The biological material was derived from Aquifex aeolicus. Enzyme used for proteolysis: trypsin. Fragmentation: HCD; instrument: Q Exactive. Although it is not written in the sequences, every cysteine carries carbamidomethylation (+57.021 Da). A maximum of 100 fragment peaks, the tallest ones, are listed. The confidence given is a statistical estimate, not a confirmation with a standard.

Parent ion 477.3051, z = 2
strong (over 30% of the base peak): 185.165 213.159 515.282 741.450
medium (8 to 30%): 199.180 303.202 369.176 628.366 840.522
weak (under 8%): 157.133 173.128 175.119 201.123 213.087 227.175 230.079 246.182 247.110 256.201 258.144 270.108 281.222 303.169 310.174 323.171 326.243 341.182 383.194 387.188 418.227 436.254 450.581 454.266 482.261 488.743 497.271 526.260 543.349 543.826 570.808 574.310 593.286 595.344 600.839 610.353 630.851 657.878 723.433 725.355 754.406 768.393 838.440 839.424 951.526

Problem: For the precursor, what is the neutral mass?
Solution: 952.596 Da, i.e. (m/z − 1.00728) × 2.

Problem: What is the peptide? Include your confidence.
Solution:
- IVIIPDGVK - 0.99

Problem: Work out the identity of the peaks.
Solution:
185.165	a2
199.180	II-CO internal
213.087	PD internal
213.159	b2
227.175	II internal
246.182	y2
258.144	y5++
270.108	PDG internal
303.202	y3
326.243	b3
369.176	PDGV internal
383.194	IPDG internal
418.227	y4
497.271	y5-H2O
515.282	y5
610.353	y6-H2O
628.366	y6
723.433	y7-H2O
741.450	y7
840.522	y8

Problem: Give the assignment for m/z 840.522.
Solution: That peak, m/z 840.522, is y8: the last 8 residues (VIIPDGVK), charge 1+.

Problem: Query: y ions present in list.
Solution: y2, y3, y4, y5, y6, y7 and y8.